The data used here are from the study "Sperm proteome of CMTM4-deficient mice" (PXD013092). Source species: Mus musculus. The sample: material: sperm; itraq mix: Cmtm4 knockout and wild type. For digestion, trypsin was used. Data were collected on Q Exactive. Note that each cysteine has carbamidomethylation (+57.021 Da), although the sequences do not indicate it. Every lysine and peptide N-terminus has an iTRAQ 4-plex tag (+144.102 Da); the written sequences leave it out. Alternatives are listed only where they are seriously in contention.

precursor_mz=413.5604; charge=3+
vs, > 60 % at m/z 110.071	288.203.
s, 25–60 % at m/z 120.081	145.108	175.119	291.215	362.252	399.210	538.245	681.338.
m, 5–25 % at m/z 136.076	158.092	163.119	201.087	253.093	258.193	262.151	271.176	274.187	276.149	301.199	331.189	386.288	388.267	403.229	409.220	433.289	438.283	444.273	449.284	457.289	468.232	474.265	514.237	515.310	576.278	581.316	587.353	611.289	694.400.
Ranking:
  WLAIPDHSR	90%
Modified residues: only the fixed ones | Formula: C54[13C]3H87N16[15N]O14 | Precursor error: -7.7 ppm | Share of listed intensity explained: 37% | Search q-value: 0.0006 | Organism: Mus musculus
Fragment ions: 175.12 is y1 +R, 262.15 is y2 +S, 399.21 is y3 +H, 514.24 is y4 +D, 611.29 is y5 +P, 331.19 is b1 +W, 444.27 is b2 +L, 515.31 is b3 +A, 158.09 is y1-NH3, 110.07 is imm. H, 145.11 is whole tag